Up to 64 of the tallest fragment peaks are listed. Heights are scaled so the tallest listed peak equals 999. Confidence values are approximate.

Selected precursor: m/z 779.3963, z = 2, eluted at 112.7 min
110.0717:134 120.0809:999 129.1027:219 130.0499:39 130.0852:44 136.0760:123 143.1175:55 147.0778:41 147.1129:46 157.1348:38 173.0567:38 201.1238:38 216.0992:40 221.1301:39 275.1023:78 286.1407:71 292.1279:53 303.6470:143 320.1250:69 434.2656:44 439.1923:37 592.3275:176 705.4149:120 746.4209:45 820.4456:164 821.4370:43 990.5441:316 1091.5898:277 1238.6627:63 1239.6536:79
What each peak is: y1 147.11; y4 434.27; y6 592.33; y7 705.41; y8 820.45; y10 990.54; y11 1091.59; y12 1238.66; b2 173.06; b3 320.13; y1-H2O 129.10; y1-NH3 130.09; a3 292.13; int(SI) 201.12; int(GLD) 286.14; imm. F 120.08
Likeliest peptide: DGFFTGLDIGTSSIK [0.99]
Chemical formula: C70H108N16O24; Monoisotopic mass: 1556.7722 Da; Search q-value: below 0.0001; Protein match: Cell division protein FtsA (ftsA, A0AAX1JZP4); Organism: Streptococcus mutans; Neutral mass: 1556.778 Da; Order not shown by the fragments: D1-G2, G6-L7, G10-T11, S12-I14

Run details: Material from Streptococcus mutans serotype C was analysed. Protein cleavage by trypsin. Mass spectrometer used: Q Exactive HF.